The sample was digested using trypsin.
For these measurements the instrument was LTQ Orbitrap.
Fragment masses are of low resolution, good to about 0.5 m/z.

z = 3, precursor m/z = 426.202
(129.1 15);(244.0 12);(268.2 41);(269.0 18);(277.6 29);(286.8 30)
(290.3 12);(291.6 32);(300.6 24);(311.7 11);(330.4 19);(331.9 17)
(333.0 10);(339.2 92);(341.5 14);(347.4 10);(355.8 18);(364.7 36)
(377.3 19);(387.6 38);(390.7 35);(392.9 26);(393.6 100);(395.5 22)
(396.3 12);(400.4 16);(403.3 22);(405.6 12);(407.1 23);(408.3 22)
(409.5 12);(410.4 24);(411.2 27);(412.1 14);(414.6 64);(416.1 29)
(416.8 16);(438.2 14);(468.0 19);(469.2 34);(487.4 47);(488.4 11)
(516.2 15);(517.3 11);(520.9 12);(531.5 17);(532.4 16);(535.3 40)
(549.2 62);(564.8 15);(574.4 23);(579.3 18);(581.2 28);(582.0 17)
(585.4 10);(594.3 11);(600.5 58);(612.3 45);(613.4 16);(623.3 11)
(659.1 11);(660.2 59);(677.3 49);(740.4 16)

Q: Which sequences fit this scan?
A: KTGLSIQDHT(+79.97)P (prob. 99%)

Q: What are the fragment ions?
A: 549.2 is y4, 677.3 is y5, 339.2 is y5^2+, 400.4 is b4, 487.4 is b5, 600.5 is b6, 364.7 is b7^2+, 581.2 is b10^2+, 393.6 is prec-98^3+, 488.4 is b5 isotope

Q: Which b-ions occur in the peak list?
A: b4, b5, b6, b7 and b10.